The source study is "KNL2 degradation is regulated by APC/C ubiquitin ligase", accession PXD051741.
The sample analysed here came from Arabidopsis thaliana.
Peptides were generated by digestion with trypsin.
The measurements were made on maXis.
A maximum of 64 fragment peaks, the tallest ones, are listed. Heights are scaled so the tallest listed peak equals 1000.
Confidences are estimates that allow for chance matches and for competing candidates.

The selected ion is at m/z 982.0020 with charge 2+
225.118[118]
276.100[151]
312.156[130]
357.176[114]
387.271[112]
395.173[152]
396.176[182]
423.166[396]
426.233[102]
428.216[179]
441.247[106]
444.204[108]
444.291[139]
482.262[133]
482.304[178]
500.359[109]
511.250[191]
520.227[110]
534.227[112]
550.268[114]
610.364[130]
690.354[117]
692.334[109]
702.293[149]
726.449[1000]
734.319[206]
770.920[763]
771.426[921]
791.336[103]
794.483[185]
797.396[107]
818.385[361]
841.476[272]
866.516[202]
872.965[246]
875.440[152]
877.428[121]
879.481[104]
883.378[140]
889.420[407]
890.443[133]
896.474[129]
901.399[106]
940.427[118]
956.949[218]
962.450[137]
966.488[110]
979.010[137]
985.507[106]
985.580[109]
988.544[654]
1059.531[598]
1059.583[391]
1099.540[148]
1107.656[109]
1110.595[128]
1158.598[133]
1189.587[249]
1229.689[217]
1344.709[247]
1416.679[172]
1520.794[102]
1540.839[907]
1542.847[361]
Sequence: SMGFPVDGLAFDPELVIR [near certain]
Theoretical neutral mass: 1961.9921 Da | Precursor error: -1.3 ppm | Intensity explained: 51% | Bonds covered: 13 of 17 | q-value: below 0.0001 | Measured neutral mass: 1961.989 Da
Matched peaks:
- b3, 276.10
- internal PVD, 312.16
- internal DGLA, 357.18
- y3, 387.27
- a4, 395.17
- b4, 423.17
- internal PVDGL, 482.26
- y4, 500.36
- b5, 520.23
- y6, 726.45
- b7, 734.32
- y14^2, 770.92
- y14^2+i, 771.43
- b8, 791.34
- y7, 841.48
- y16^2, 872.97
- y8, 988.54
- y9, 1059.58
- y11, 1229.69
- y12, 1344.71
- y14, 1540.84